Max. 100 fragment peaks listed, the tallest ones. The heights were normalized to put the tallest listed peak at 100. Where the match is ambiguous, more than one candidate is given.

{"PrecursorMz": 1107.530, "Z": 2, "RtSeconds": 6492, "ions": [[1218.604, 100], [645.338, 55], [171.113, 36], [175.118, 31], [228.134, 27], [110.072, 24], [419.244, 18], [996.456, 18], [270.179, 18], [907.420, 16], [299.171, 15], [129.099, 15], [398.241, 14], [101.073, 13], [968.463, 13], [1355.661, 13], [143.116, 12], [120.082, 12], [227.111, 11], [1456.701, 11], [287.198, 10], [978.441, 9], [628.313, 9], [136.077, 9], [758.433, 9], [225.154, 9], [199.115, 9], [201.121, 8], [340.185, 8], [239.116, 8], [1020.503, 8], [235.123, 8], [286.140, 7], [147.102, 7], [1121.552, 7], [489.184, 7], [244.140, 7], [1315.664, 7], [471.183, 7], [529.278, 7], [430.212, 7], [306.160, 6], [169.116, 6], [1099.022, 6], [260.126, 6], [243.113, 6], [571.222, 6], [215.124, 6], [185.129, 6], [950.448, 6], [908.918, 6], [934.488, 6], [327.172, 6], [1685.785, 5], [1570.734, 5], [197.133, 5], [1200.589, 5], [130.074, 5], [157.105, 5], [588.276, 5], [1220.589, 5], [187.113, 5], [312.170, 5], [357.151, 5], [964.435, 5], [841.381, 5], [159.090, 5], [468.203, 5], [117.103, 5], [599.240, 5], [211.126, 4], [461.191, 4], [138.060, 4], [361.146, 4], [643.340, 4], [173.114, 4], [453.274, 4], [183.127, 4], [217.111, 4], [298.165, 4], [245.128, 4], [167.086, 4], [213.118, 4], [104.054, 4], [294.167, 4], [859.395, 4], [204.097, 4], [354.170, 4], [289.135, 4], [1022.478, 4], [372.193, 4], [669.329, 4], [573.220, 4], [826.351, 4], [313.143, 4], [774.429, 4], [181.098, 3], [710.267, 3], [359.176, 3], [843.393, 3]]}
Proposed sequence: VAVQMNDTHPTLC[+45.9877]IPELMR
Conf.: 99%
PTMs: methylthio (MMTS) blocking on C13
Molecular formula: C93H156N26O28S4
Theoretical neutral mass: 2213.0465 Da
Explained intensity: 62%
Bond coverage: 15 of 18
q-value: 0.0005
Order not fixed by the main ion series: V1-A2, N6-D7, P15-E16
Peak annotations:
175.12  y1 +R
306.16  y2 +M
419.24  y3 +L
645.34  y5 +PE
758.43  y6 +I
907.42  y7 +C[+45.9877]
1020.50  y8 +L
1121.55  y9 +T
1218.60  y10 +P
1355.66  y11 +H
1456.70  y12 +T
1685.79  y14 +ND
843.39  y14++
908.92  y15++ +M
1022.48  y17++ +VQ
171.11  b2 +VA
270.18  b3 +V
398.24  b4 +Q
529.28  b5 +M
859.40  b8 +NDT
996.46  b9 +H
289.14  y2-NH3
628.31  y5-NH3
1200.59  y10-H2O
669.33  y11-H2O++
964.44  y16-NH3++
841.38  b8-H2O
978.44  b9-H2O
143.12  a2
968.46  a9
1099.02  p-NH3++
228.13  internal-VQ
299.17  internal-AVQ
340.19  internal-IPE
359.18  internal-VQM
430.21  internal-AVQM
453.27  internal-IPEL
461.19  internal-PTLC[+45.9877]
489.18  internal-C[+45.9877]IPE
104.05  immonium M
110.07  immonium H

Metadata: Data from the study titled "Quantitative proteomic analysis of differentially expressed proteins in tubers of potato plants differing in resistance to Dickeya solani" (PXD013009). Sample source (organism): Solanum tuberosum. For digestion, trypsin was used. Instrument | Q Exactive.